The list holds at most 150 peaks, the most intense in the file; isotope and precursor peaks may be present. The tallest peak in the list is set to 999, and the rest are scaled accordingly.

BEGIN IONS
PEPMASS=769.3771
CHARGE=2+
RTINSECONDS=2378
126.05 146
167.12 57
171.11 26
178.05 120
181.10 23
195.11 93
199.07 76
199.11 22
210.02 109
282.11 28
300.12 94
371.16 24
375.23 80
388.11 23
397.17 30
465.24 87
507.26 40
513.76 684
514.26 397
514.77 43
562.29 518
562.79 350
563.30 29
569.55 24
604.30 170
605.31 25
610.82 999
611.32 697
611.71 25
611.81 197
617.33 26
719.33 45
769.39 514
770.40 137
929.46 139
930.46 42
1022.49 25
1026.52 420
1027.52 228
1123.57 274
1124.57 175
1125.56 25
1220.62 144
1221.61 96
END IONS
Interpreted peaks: 375.23 -> y3, 604.30 -> y6, 719.33 -> y7, 929.46 -> y9, 465.24 -> y9 2+, 1026.52 -> y10, 513.76 -> y10 2+, 1123.57 -> y11, 562.29 -> y11 2+, 1220.62 -> y12, 610.82 -> y12 2+, 199.07 -> b2-H2O, 300.12 -> b3-H2O, 397.17 -> b4-H2O, 167.12 -> internal PP-CO, 171.11 -> internal TP-CO, 181.10 -> internal TP-H2O, 195.11 -> internal PP, 199.11 -> internal TP, 617.33 -> internal PPPPID, 514.26 -> y10 2+ iso1, 514.77 -> y10 2+ iso2, 562.79 -> y11 2+ iso1, 563.30 -> y11 2+ iso2, 605.31 -> y6 iso1, 611.32 -> y12 2+ iso1, 611.81 -> y12 2+ iso2, 930.46 -> y9 iso1, 1027.52 -> y10 iso1, 1124.57 -> y11 iso1, 1221.61 -> y12 iso1
Best match: DTTPPPPIDGGDISR (confidence 99%)
Mods: none; Chemical formula: C65H104N18O25; Monoisotopic mass: 1536.7420 Da; Precursor error: -1.5 ppm; Intensity explained: 84%; Backbone bonds with an ion: 7 of 14; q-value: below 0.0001; Protein: HicB family protein (RAM_32340, A0A9R0P249); Taxon: Amycolatopsis mediterranei; Order taken from the database: D1-T3, P7-I8, G10-D12, I13-R15

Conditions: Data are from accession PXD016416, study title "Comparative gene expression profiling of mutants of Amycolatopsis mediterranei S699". The sample comes from Amycolatopsis mediterranei S699. Proteolytic enzyme: trypsin. Instrument of acquisition: Q Exactive.